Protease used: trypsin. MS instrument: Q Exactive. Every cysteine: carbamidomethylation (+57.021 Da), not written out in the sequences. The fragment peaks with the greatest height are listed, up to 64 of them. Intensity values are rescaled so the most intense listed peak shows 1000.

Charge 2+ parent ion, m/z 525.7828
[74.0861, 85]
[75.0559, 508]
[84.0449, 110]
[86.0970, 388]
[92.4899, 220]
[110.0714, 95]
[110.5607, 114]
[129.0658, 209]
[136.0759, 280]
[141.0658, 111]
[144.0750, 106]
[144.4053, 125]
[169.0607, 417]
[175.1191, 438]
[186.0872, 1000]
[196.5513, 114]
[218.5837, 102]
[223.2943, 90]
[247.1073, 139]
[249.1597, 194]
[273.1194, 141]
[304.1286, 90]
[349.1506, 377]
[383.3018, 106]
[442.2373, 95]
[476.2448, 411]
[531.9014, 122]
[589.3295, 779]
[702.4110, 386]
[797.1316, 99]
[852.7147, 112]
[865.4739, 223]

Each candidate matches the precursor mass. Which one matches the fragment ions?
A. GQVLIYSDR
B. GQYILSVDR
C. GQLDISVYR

Chosen: B (GQYILSVDR).

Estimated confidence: firm, 99%
Identified fragments: 84.04 [immonium Q-NH3], 86.10 [immonium L/I], 136.08 [immonium Y], 169.06 [b(2)-NH3], 175.12 [y(1)], 186.09 [b(2)], 273.12 [y(2)-NH3], 349.15 [b(3)], 476.24 [y(4)], 589.33 [y(5)], 702.41 [y(6)], 865.47 [y(7)]